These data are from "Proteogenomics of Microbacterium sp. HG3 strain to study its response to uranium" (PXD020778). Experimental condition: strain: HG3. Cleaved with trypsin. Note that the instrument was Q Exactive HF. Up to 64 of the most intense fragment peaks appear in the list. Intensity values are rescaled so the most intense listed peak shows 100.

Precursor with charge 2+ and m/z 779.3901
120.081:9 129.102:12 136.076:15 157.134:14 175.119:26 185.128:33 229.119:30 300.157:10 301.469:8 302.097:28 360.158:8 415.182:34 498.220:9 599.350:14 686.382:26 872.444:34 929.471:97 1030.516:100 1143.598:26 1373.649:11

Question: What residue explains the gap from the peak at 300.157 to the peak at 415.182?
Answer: The residue mass of aspartate (D) is 115.027, which matches the gap of 115.025.

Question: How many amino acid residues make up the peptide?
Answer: 15 residues.

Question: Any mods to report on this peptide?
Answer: Modifications to report: none.

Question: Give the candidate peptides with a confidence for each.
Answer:
  IADDLTGGESPDVLR (prob. 99%)

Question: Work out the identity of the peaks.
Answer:
a2: 157.134
y1: 175.119
b2: 185.128
internal-DL: 229.119
b3: 300.157
internal-ADD: 302.097
b4: 415.182
y5: 599.350
y6: 686.382
y8: 872.444
y9: 929.471
y10: 1030.516
y11: 1143.598
y13: 1373.649

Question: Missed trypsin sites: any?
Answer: No missed sites.

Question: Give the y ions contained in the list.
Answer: y1, y5, y6, y8, y9, y10, y11 and y13.

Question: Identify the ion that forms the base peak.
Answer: It is y10 at m/z 1030.516: the last 10 residues (TGGESPDVLR), charge 1+.

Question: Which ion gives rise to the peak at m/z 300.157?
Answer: m/z 300.157, ion b3, the first 3 residues (IAD), charge 1+.